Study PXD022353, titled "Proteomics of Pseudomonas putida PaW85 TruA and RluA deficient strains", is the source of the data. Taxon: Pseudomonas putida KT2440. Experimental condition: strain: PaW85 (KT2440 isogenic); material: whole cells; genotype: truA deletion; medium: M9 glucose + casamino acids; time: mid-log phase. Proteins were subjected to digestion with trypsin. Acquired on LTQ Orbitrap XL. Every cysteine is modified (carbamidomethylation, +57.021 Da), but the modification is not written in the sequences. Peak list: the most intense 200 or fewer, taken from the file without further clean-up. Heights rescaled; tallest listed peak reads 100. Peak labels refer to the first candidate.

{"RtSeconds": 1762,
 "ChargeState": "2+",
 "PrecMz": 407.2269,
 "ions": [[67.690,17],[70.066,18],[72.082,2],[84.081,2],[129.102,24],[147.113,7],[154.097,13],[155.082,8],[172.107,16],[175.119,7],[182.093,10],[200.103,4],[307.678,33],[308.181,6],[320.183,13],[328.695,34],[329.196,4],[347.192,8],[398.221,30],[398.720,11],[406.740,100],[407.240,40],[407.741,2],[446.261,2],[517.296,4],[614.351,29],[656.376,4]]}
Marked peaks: 147.113 [y1 +K]; 347.192 [y3 +AE]; 446.261 [y4 +V]; 517.296 [y5 +A]; 614.351 [y6 +P]; 307.678 [y6++]; 200.103 [b2 +QA]; 129.102 [y1-H2O]; 182.093 [b2-H2O]; 172.107 [a2]; 398.221 [p-H2O++]; 70.066 [immonium P]; 72.082 [immonium V]; 84.081 [immonium K-NH3]; 308.181 [y6++ 13C]; 398.720 [p-H2O++ 13C]
Candidates:
1) QAPAVAEK (very high, 99%)
Calculated monoisotopic mass: 812.4392 Da
Precursor error: +0.0 ppm
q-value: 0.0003
Protein's organism: Pseudomonas putida
Precursor neutral mass: 812.439 Da
Order taken from the database: Q1-A2, A6-E7